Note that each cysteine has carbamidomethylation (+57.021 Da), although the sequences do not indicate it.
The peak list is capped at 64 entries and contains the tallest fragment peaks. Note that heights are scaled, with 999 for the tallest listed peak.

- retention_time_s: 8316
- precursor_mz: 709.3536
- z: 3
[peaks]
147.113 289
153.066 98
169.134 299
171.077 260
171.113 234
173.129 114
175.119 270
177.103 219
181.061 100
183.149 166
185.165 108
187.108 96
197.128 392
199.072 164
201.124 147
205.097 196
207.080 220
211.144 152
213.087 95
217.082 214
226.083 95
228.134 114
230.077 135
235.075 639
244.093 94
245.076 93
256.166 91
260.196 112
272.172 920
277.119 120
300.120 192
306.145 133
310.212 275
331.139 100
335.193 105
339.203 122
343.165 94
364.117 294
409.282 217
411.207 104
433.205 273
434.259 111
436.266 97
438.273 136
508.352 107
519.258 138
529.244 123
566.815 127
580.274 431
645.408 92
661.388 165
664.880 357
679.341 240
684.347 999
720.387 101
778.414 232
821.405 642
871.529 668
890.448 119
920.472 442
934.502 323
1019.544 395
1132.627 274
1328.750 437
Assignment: M[+15.9949]SETGFEPVIVVHPWEPR
Chance of being right: 99%
Other possibilities: none in contention
Monoisotopic mass: 2125.0303 Da | Explained intensity: 60% | Bonds covered: 10 of 17 | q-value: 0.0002 | Protein match: TFG domain-containing protein (B0205.8, O61743) | Position in protein: 25-42 | Observed mass: 2125.039 Da | Order not shown by the fragments: M1-S2, T4-E7, P8-V9, P14-E16
Assignments:
y1+ 175.119
y2+ 272.172
y5+ 684.347
y6+ 821.405
y6++ 411.207
y7+ 920.472
y8+ 1019.544
y9+ 1132.627
y9++ 566.815
y11+ 1328.750
y11++ 664.880
b2+ 235.075
b3+ 364.117
b2-CH4SO+ 171.077
b3-CH4SO+ 300.120
a2+ 207.080
internal PV-CO 169.134
internal GF-CO 177.103
internal PV 197.128
internal SE-H2O 199.072
internal GF 205.097
internal SE 217.082
internal FE 277.119
internal TGF 306.145
internal PVI 310.212
internal PVIV 409.282
internal PVIVV 508.352
internal PVIVVH 645.408
Likely interfering peptide: GM[+15.9949]AM[+15.9949]NLDVDNVGVVVFGNDK, 3+, precursor 709.34. Ions: y1+ 147.113, y4+ 433.205, y5+ 580.274, y6+ 679.341, y7+ 778.414, y9+ 934.502

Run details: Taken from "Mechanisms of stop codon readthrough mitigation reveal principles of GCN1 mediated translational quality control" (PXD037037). Species in the dataset: Caenorhabditis elegans and Homo sapiens. Proteins were digested with trypsin. Instrument = Q Exactive HF; fragmentation = HCD.